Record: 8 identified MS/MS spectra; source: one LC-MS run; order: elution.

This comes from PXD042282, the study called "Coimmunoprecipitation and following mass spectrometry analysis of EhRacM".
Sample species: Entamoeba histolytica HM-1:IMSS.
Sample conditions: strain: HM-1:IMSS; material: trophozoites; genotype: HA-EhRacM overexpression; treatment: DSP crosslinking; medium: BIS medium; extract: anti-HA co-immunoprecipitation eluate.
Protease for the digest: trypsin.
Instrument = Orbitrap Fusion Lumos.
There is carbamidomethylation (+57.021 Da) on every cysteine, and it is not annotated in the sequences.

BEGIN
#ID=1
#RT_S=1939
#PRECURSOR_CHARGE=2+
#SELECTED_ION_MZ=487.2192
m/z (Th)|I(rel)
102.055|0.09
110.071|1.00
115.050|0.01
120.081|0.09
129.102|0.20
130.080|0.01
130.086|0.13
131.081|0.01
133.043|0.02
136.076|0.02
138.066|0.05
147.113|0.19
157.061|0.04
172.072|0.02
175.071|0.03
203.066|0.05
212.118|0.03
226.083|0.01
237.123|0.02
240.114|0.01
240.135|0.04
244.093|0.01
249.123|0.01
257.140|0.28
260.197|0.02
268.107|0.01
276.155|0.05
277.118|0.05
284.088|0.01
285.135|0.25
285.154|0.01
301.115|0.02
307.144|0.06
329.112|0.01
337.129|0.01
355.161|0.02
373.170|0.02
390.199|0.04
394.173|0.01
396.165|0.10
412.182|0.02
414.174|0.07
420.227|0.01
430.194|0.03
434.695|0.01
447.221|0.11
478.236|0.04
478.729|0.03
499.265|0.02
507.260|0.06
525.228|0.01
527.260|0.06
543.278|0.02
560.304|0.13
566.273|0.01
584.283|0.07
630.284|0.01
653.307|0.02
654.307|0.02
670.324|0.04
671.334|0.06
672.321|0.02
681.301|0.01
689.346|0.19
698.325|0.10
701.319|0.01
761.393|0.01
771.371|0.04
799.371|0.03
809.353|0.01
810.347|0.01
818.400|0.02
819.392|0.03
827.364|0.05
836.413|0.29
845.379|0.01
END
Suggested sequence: SDTYSICK (high)
Labelled peaks: 129.102 -> y1-H2O, 147.113 -> y1, 130.086 -> y1-NH3, 307.144 -> y2, 507.260 -> y4, 203.066 -> b2, 670.324 -> y5, 771.371 -> y6, 175.071 -> a2, 136.076 -> imm(Y), 133.043 -> imm(C(cam)), 420.227 -> y3, 434.695 -> y7-H2O 2+
Likely co-fragmented peptide: HFELGNEK (2+), giving 276.155 -> y2, 285.135 -> b2, 390.199 -> y3, 414.174 -> b3, 447.221 -> y4, 527.260 -> b4, 560.304 -> y5, 584.283 -> b5, 689.346 -> y6, 698.325 -> b6, 827.364 -> b7, 836.413 -> y7

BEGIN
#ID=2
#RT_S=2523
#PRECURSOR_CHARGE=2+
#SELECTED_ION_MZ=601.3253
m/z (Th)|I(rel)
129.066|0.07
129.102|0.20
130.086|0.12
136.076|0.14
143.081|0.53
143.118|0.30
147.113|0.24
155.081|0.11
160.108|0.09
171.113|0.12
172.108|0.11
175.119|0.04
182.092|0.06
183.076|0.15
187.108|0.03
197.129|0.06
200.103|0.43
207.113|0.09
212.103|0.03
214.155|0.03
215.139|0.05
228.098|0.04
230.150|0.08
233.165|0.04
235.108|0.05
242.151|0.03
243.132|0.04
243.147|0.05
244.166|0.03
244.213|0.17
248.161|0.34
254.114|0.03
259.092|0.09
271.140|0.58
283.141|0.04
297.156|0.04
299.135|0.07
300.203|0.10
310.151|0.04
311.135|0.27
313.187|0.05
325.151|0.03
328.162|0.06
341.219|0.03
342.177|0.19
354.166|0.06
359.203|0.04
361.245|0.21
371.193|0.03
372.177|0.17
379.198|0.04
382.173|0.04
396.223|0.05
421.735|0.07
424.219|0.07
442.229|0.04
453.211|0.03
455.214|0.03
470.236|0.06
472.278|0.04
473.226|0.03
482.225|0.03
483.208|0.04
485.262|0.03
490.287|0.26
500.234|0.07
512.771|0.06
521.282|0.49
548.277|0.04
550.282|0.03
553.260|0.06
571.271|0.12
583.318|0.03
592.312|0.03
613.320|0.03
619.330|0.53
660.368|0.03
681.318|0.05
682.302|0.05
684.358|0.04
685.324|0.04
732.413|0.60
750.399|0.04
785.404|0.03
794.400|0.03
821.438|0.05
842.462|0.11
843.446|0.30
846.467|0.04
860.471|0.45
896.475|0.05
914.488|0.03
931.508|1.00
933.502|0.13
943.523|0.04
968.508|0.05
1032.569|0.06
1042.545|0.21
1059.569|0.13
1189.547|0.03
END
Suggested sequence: AAQAQIEEITK (very high)
Labelled peaks: 931.508 -> y8, 732.413 -> y6, 271.140 -> b3, 143.081 -> b2, 619.330 -> y5, 521.282 -> y9-H2O 2+, 860.471 -> y7, 200.103 -> int. AQ, 248.161 -> y2, 843.446 -> y7-NH3, 490.287 -> y4, 147.113 -> y1, 1042.545 -> y9-NH3, 361.245 -> y3, 129.102 -> y1-H2O, 342.177 -> b4, 372.177 -> int. IEE, 1059.569 -> y9, 130.086 -> y1-NH3, 172.108 -> int. AQ-CO, 842.462 -> y7-H2O, 259.092 -> int. EE, 230.150 -> y2-H2O, 500.234 -> int. QIEE, 421.735 -> y7-H2O 2+, 328.162 -> int. QAQ, 197.129 -> int. IT-H2O, 470.236 -> b5, 354.166 -> int. IEE-H2O, 313.187 -> int. AQI, 243.147 -> a3, 215.139 -> int. IT, 243.132 -> int. IE, 442.229 -> int. AQIE, 472.278 -> y4-H2O, 325.151 -> b4-NH3, 242.151 -> int. QI, 914.488 -> y8-NH3, 485.262 -> int. IEEI, 583.318 -> b6, 254.114 -> b3-NH3, 371.193 -> int. QIE, 214.155 -> int. QI-CO, 453.211 -> b5-NH3, 473.226 -> int. EEIT
Likely co-fragmented peptide: AVVSSVNLQGTK (2+), giving 171.113 -> b2, 660.368 -> y6, 846.467 -> y8, 933.502 -> y9, 1032.569 -> y10

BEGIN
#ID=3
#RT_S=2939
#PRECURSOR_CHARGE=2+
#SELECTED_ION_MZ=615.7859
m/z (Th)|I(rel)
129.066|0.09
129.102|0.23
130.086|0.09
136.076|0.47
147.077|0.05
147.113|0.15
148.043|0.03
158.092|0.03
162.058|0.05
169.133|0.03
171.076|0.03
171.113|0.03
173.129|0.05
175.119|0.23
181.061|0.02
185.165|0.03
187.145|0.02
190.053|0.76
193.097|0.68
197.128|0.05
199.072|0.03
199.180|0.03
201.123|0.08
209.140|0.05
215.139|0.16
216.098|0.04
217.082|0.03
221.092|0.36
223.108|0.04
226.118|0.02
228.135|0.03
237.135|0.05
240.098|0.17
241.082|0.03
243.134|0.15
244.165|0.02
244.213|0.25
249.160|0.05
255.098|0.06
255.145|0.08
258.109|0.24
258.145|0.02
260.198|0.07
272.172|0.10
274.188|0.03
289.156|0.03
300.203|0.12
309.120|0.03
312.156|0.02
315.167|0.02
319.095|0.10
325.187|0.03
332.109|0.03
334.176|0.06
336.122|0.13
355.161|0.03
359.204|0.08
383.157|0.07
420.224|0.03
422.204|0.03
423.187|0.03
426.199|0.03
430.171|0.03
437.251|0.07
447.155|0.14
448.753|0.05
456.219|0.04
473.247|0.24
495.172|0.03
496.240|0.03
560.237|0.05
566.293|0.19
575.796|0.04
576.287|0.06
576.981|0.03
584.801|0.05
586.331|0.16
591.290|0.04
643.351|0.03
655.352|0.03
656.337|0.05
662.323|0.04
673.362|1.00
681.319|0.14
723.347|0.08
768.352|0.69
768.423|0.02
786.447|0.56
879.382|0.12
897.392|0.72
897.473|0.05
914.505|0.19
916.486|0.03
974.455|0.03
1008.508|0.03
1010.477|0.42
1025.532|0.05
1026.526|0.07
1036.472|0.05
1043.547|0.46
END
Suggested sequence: GYLESDEYVR (very high)
Labelled peaks: 897.392 -> y7, 768.352 -> y6, 193.097 -> a2, 136.076 -> imm(Y), 1010.477 -> y8, 221.092 -> b2, 175.119 -> y1, 566.293 -> y4, 681.319 -> y5, 879.382 -> y7-H2O, 437.251 -> y3, 334.176 -> b3, 332.109 -> int. ESD, 158.092 -> y1-NH3, 495.172 -> int. SDEY, 274.188 -> y2, 420.224 -> y3-NH3

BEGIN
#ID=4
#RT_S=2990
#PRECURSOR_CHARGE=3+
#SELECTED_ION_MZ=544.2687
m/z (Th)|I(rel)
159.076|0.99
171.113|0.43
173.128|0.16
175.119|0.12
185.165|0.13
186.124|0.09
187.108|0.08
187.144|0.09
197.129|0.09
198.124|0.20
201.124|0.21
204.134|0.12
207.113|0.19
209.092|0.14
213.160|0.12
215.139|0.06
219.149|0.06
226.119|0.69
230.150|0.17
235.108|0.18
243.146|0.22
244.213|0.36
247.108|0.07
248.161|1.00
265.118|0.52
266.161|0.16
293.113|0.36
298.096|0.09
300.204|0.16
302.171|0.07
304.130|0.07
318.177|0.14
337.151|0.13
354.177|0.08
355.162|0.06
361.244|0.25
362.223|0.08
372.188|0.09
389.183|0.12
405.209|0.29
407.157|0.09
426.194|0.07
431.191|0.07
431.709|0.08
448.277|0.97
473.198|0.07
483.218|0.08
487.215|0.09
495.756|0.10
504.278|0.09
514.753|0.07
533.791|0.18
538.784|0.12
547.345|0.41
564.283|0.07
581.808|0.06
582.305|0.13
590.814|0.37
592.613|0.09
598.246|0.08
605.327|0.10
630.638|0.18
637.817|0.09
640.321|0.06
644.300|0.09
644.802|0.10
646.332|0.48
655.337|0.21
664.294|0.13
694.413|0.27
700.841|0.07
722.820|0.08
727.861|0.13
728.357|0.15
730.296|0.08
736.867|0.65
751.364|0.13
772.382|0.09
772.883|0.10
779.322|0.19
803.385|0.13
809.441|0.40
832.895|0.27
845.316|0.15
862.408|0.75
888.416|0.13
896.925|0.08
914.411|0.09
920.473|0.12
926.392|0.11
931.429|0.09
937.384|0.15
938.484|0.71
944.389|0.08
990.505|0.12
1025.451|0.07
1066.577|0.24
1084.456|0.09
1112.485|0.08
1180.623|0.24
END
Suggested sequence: SAYENKEDFVSLTK (very high)
Labelled peaks: 248.161 -> y2, 159.076 -> b2, 448.277 -> y4, 938.484 -> y8, 736.867 -> y12 2+, 265.118 -> int. YE-CO, 646.332 -> y11-H2O 2+, 547.345 -> y5, 809.441 -> y7, 590.814 -> y10 2+, 293.113 -> int. YE, 694.413 -> y6, 361.244 -> y3, 1180.623 -> y10, 1066.577 -> y9, 243.146 -> int. NK, 655.337 -> y11 2+, 201.124 -> int. SL, 207.113 -> int. AY-CO, 235.108 -> int. AY, 533.791 -> y9 2+, 230.150 -> y2-H2O, 173.128 -> int. SL-CO, 728.357 -> y12-NH3 2+, 937.384 -> b8, 582.305 -> y10-NH3 2+, 727.861 -> y12-H2O 2+, 920.473 -> y8-H2O, 772.883 -> y13 2+ iso1, 772.382 -> y13 2+, 407.157 -> int. YEN, 197.129 -> int. LT-H2O, 187.144 -> int. LT-CO, 487.215 -> int. NKED, 372.188 -> int. ENK, 1084.456 -> b9, 354.177 -> int. ENK-H2O, 187.108 -> int. VS, 302.171 -> int. SLT, 304.130 -> b3-H2O, 215.139 -> int. LT, 581.808 -> y10-H2O 2+

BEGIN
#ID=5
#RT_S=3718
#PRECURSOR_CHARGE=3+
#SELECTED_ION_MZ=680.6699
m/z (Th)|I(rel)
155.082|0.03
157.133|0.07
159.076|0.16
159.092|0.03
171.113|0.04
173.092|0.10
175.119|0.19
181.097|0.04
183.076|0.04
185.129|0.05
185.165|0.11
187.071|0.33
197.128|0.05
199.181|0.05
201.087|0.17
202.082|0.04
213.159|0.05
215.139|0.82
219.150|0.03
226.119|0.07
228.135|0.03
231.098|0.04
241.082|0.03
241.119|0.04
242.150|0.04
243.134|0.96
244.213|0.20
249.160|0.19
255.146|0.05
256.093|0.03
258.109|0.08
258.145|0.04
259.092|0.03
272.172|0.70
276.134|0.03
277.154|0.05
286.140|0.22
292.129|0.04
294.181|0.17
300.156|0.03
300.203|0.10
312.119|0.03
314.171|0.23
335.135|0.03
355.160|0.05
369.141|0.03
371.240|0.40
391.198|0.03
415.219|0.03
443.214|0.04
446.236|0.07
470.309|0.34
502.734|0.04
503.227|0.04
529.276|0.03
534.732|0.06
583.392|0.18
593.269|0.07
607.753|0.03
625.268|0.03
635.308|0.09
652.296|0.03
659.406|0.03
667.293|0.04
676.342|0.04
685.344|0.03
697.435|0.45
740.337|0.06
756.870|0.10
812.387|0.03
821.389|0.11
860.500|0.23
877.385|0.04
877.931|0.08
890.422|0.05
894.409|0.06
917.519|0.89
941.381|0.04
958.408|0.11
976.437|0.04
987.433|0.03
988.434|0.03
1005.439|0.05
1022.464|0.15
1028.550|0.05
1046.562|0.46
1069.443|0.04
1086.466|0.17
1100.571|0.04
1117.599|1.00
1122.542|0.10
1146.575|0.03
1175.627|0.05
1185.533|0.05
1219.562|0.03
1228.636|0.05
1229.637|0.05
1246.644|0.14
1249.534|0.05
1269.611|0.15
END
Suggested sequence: DAVIEGSVFVNNKEEDFK (high)
Labelled peaks: 187.071 -> b2, 286.140 -> b3, 294.181 -> y2, 159.076 -> a2, 1269.611 -> y10, 821.389 -> y14 2+, 1122.542 -> y9, 756.870 -> y13 2+, 635.308 -> y10 2+, 877.931 -> y15 2+, 277.154 -> y2-NH3, 667.293 -> y5, 258.145 -> a3, 812.387 -> y14-H2O 2+, 391.198 -> y3-H2O
Likely co-fragmented peptide: LEAEGYNLVVPR (2+), giving 175.119 -> y1, 243.134 -> b2, 272.172 -> y2, 314.171 -> b3, 371.240 -> y3, 443.214 -> b4, 470.309 -> y4, 583.392 -> y5, 697.435 -> y6, 860.500 -> y7, 890.422 -> b8, 917.519 -> y8, 1046.562 -> y9, 1117.599 -> y10, 1246.644 -> y11

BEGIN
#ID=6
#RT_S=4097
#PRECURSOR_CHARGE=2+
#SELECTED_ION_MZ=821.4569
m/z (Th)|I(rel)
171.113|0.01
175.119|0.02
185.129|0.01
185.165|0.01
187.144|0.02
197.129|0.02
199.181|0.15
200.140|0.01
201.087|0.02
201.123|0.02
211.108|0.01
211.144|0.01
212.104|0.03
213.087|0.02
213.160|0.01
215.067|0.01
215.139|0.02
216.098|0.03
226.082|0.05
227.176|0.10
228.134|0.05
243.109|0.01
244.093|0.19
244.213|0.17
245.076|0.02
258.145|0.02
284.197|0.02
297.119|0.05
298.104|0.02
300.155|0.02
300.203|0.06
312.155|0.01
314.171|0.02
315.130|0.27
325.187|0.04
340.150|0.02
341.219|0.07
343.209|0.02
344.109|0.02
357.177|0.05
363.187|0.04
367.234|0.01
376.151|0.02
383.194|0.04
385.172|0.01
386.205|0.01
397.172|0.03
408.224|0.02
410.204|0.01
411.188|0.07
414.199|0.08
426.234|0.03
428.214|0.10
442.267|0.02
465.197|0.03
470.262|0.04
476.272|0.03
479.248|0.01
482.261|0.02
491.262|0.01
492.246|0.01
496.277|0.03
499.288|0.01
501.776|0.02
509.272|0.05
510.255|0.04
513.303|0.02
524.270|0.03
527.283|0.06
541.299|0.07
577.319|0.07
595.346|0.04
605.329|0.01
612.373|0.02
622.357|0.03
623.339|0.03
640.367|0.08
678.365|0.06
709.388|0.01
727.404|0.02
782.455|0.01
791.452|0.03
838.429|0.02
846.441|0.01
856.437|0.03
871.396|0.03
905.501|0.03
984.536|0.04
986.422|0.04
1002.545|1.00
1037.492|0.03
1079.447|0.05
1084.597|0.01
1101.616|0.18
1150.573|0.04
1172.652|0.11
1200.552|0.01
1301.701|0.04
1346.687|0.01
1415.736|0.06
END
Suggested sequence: LLNEAVPNLTTLSEK (very high)
Labelled peaks: 1002.545 -> y9, 315.130 -> int. NEA, 244.093 -> int. NE, 1101.616 -> y10, 199.181 -> a2, 1172.652 -> y11, 428.214 -> int. LNEA, 227.176 -> b2, 414.199 -> int. NEAV, 640.367 -> b6, 341.219 -> b3, 577.319 -> y5, 541.299 -> b5, 678.365 -> y6, 527.283 -> int. PNLTT, 1415.736 -> y13, 228.134 -> int. LN, 297.119 -> int. NEA-H2O, 357.177 -> int. LNE, 226.082 -> int. NE-H2O, 984.536 -> y9-H2O, 325.187 -> int. PNL, 1301.701 -> y12, 363.187 -> y3, 470.262 -> b4, 622.357 -> b6-H2O, 905.501 -> y8, 623.339 -> b6-NH3, 476.272 -> y4, 212.104 -> int. PN, 791.452 -> y7, 426.234 -> int. PNLT, 216.098 -> int. NE-CO, 524.270 -> b5-NH3, 513.303 -> a5, 612.373 -> a6, 215.139 -> int. LT, 187.144 -> int. LT-CO, 201.123 -> int. LS, 300.155 -> int. EAV, 201.087 -> int. EA, 197.129 -> int. VP, 501.776 -> y9 2+, 258.145 -> y2-H2O, 442.267 -> a4, 171.113 -> int. AV, 200.140 -> int. LN-CO, 1084.597 -> y10-NH3

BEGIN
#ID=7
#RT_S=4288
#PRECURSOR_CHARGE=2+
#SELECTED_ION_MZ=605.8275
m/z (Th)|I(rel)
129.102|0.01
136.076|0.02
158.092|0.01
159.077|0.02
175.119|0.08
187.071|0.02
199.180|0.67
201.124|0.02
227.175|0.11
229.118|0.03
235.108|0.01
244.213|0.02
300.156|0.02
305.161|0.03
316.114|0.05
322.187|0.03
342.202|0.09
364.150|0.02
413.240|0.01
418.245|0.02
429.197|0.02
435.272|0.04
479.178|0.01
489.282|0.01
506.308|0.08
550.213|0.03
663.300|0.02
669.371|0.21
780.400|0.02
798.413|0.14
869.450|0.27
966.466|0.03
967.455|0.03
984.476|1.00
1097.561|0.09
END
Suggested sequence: LIDAEYALFR (very high)
Labelled peaks: 984.476 -> y8, 199.180 -> a2, 869.450 -> y7, 669.371 -> y5, 798.413 -> y6, 227.175 -> b2, 1097.561 -> y9, 342.202 -> b3, 175.119 -> y1, 506.308 -> y4, 316.114 -> int. DAE, 435.272 -> y3, 229.118 -> int. ID, 322.187 -> y2, 967.455 -> y8-NH3, 305.161 -> y2-NH3, 966.466 -> y8-H2O, 187.071 -> int. DA, 418.245 -> y3-NH3, 300.156 -> int. IDA, 136.076 -> imm(Y), 159.077 -> int. DA-CO, 364.150 -> int. AEY, 429.197 -> int. IDAE, 780.400 -> y6-H2O, 201.124 -> int. ID-CO, 235.108 -> int. YA, 479.178 -> int. DAEY, 158.092 -> y1-NH3, 413.240 -> b4, 489.282 -> y4-NH3

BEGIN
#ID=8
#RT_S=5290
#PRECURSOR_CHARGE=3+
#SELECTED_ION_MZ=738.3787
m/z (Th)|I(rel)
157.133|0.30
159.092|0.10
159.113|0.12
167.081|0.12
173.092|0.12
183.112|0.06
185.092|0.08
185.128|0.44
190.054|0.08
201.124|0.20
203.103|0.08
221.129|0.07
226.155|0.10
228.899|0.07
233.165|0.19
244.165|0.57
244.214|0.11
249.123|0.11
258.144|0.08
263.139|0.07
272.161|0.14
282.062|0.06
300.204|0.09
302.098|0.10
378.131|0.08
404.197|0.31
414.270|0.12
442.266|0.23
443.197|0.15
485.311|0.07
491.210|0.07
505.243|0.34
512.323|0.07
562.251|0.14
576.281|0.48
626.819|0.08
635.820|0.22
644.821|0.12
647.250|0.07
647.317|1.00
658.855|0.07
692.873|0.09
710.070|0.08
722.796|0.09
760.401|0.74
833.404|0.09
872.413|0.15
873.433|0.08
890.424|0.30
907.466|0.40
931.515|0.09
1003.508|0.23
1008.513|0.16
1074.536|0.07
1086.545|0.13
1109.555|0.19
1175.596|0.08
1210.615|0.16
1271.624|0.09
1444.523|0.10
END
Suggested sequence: LASGIADDFLTTTFLAATCPK (very high)
Labelled peaks: 647.317 -> y6, 760.401 -> y7, 244.165 -> y2, 576.281 -> y5, 185.128 -> b2, 907.466 -> y8, 505.243 -> y4, 404.197 -> y3, 157.133 -> a2, 890.424 -> b9, 1003.508 -> b10, 442.266 -> b5, 1109.555 -> y10, 1210.615 -> y11, 1008.513 -> y9, 872.413 -> b9-H2O, 272.161 -> b3, 1086.545 -> b11-H2O, 173.092 -> int. AT, 414.270 -> a5, 249.123 -> int. TF, 302.098 -> int. ADD, 226.155 -> y2-H2O, 185.092 -> int. TT-H2O, 258.144 -> int. SGI, 378.131 -> int. DDF, 203.103 -> int. TT, 221.129 -> int. TF-CO, 491.210 -> int. DDFL